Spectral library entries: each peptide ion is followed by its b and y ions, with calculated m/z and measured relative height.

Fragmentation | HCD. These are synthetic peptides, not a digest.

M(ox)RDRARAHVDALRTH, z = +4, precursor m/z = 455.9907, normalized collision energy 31
<peaks>
156.077/1.000 <y1>,
257.124/0.141 <y2>,
288.140/0.094 <b4^2>,
299.177/0.252 <y5^2>,
337.507/0.170 <b8^3>,
356.690/0.081 <y6^2>,
370.530/0.106 <b9^3>,
406.225/0.639 <y7^2>,
408.872/0.828 <b10^3>,
413.226/0.090 <y3>,
419.171/0.180 <b3>,
437.227/0.138 <b7^2>,
468.264/0.462 <y12^3>,
474.754/0.103 <y8^2>,
505.757/0.135 <b8^2>,
526.310/0.110 <y4>,
597.347/0.592 <y5>,
612.804/0.218 <b10^2>,
712.374/0.492 <y6>,
811.442/0.122 <y7>
</peaks>

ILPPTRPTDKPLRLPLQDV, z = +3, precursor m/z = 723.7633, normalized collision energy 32
<peaks>
118.086/0.054 <y1>,
227.175/0.133 <b2>,
233.113/0.112 <y2>,
361.172/0.021 <y3>,
525.819/0.018 <y9^2>,
589.866/0.011 <y10^2>,
743.449/0.022 <b13^2>,
840.494/0.012 <y7>,
875.005/0.023 <y15^2>,
923.531/0.359 <y16^2>,
969.088/0.029 <b17^2>,
972.057/1.000 <y17^2>,
1026.602/0.017 <b18^2>,
1028.599/0.015 <y18^2>,
1050.631/0.073 <y9>,
1178.726/0.086 <y10>,
1491.853/0.015 <y13>
</peaks>

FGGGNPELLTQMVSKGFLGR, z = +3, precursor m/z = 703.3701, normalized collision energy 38
<peaks>
175.119/0.248 <y1>,
205.097/0.369 <b2>,
232.140/0.080 <y2>,
262.119/0.220 <b3>,
319.140/0.160 <b4>,
345.224/0.078 <y3>,
382.724/0.063 <y7^2>,
433.183/0.159 <b5>,
492.293/0.139 <y4>,
549.314/0.735 <y5>,
561.808/0.067 <y10^2>,
612.332/0.210 <y11^2>,
668.874/0.258 <y12^2>,
677.409/0.236 <y6>,
725.416/0.139 <y13^2>,
764.441/1.000 <y7>,
838.464/0.288 <y15^2>,
863.510/0.717 <y8>,
994.550/0.768 <y9>,
1122.609/0.467 <y10>,
1223.656/0.960 <y11>,
1336.741/0.394 <y12>,
1449.825/0.148 <y13>
</peaks>

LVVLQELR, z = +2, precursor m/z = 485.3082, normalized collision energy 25
<peaks>
175.119/0.029 <y1>,
213.160/0.579 <b2>,
273.156/0.012 <y4^2>,
288.203/0.025 <y2>,
312.228/0.157 <b3>,
329.698/0.029 <y5^2>,
379.232/0.124 <y6^2>,
417.246/0.069 <y3>,
425.312/0.021 <b4>,
428.766/0.017 <y7^2>,
545.304/0.303 <y4>,
553.371/0.005 <b5>,
658.388/0.429 <y5>,
682.413/0.005 <b6>,
757.457/1.000 <y6>,
856.525/0.063 <y7>
</peaks>

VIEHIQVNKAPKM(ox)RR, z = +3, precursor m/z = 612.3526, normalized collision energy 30
<peaks>
175.119/0.183 <y1>,
213.160/0.292 <b2>,
342.202/0.048 <b3>,
352.205/0.074 <y5^2>,
387.724/0.051 <y6^2>,
451.771/0.023 <y7^2>,
478.255/0.010 <y3>,
479.261/0.217 <b4>,
508.793/0.046 <y8^2>,
531.309/0.015 <b9^2>,
558.327/0.232 <y9^2>,
566.827/0.044 <b10^2>,
592.345/0.146 <b5>,
606.350/0.185 <y4>,
622.356/0.646 <y10^2>,
678.898/0.688 <y11^2>,
679.401/0.442 <b12^2>,
703.403/0.047 <y5>,
720.404/0.043 <b6>,
747.428/0.569 <y12^2>,
774.440/0.019 <y6>,
811.949/1.000 <y13^2>,
819.472/0.028 <b7>,
830.969/0.069 <b14^2>,
868.491/0.069 <y14^2>,
933.515/0.015 <b8>,
1061.610/0.012 <b9>,
1132.647/0.012 <b10>
</peaks>

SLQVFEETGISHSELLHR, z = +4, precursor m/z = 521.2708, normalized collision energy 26
<peaks>
175.119/0.035 <y1>,
201.123/0.543 <b2>,
329.182/0.309 <b3>,
417.226/0.110 <y11^3>,
425.262/0.070 <y3>,
428.250/0.210 <b4>,
489.759/0.226 <y8^2>,
552.278/0.284 <y14^3>,
574.812/1.000 <y10^2>,
575.319/0.611 <b5>,
585.300/0.151 <y15^3>,
625.336/0.915 <y11^2>,
689.857/0.659 <y12^2>,
754.379/0.637 <y13^2>,
827.913/0.462 <y14^2>,
829.407/0.071 <b15^2>
</peaks>

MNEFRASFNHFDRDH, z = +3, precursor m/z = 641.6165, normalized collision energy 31
<peaks>
156.077/0.568 <y1>,
246.091/0.204 <b2>,
271.104/0.054 <y2>,
345.154/0.167 <y5^2>,
375.133/0.081 <b3>,
413.683/0.441 <y6^2>,
418.690/0.033 <b7^2>,
427.205/0.200 <y3>,
470.705/0.130 <y7^2>,
542.232/0.497 <y4>,
544.239/0.053 <y8^2>,
549.245/0.038 <b9^2>,
617.775/0.362 <b10^2>,
623.273/0.044 <y10^2>,
678.303/0.059 <b5>,
689.300/1.000 <y5>,
691.309/0.076 <b11^2>,
701.324/0.043 <y11^2>,
748.822/0.088 <b12^2>,
774.858/0.190 <y12^2>,
826.359/0.209 <y6>,
826.873/0.031 <b13^2>,
836.372/0.142 <b7>,
839.379/0.227 <y13^2>,
884.386/0.340 <b14^2>,
896.401/0.526 <y14^2>,
940.402/0.050 <y7>,
983.440/0.109 <b8>,
1097.483/0.650 <b9>,
1234.542/0.026 <b10>
</peaks>

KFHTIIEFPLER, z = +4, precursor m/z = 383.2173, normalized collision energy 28
<peaks>
175.119/0.244 <y1>,
207.118/0.006 <b3^2>,
257.653/0.648 <y4^2>,
276.171/0.010 <b2>,
304.162/0.744 <y2>,
314.184/0.058 <b5^2>,
331.187/0.010 <y5^2>,
370.726/0.259 <b6^2>,
413.230/0.052 <b3>,
417.246/1.000 <y3>,
435.248/0.702 <b7^2>,
508.782/0.506 <b8^2>,
514.298/0.901 <y4>,
557.308/0.014 <b9^2>,
627.361/0.162 <b5>,
740.445/0.077 <b6>,
790.409/0.015 <y6>,
869.488/0.226 <b7>,
1016.556/0.014 <b8>
</peaks>

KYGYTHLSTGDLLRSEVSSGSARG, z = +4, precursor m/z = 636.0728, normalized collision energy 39
<peaks>
232.140/0.045 <y2>,
375.682/0.080 <b6^2>,
447.231/0.059 <y5>,
512.250/0.034 <b4>,
534.263/0.066 <y6>,
546.773/0.050 <y11^2>,
603.315/0.063 <y12^2>,
613.298/0.078 <b5>,
621.295/0.190 <y7>,
643.664/0.041 <y19^3>,
659.857/0.522 <y13^2>,
717.371/0.090 <y14^2>,
720.363/0.126 <y8>,
745.882/0.341 <y15^2>,
750.357/0.121 <b6>,
750.708/0.036 <y22^3>,
796.405/0.282 <y16^2>,
839.921/1.000 <y17^2>,
896.463/0.575 <y18^2>,
936.438/0.169 <y10>,
964.993/0.178 <y19^2>,
1015.517/0.055 <y20^2>
</peaks>

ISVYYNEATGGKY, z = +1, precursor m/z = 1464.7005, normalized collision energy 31
<peaks>
201.123/0.095 <b2>,
300.192/0.248 <b3>,
310.176/0.237 <y2>,
367.198/0.122 <y3>,
424.219/0.396 <y4>,
463.255/0.268 <b4>,
525.267/0.812 <y5>,
596.304/1.000 <y6>,
626.318/0.053 <b5>,
725.346/0.563 <y7>,
740.361/0.112 <b6>,
839.389/0.826 <y8>,
869.404/0.271 <b7>,
940.441/0.099 <b8>,
1002.453/0.570 <y9>,
1165.516/0.372 <y10>,
1264.584/0.098 <y11>,
1283.627/0.076 <b12>,
1351.616/0.146 <y12>
</peaks>

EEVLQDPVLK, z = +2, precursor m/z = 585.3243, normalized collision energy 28
<peaks>
147.113/0.154 <y1>,
259.092/0.592 <b2>,
260.197/0.148 <y2>,
350.205/0.025 <y6^2>,
358.161/0.238 <b3>,
359.265/0.022 <y3>,
406.747/0.226 <y7^2>,
456.318/0.556 <y4>,
471.245/0.038 <b4>,
571.345/0.604 <y5>,
599.304/0.007 <b5>,
699.404/1.000 <y6>,
714.330/0.018 <b6>,
812.488/0.937 <y7>,
910.452/0.009 <b8>,
911.556/0.498 <y8>,
1023.536/0.010 <b9>,
1040.599/0.007 <y9>
</peaks>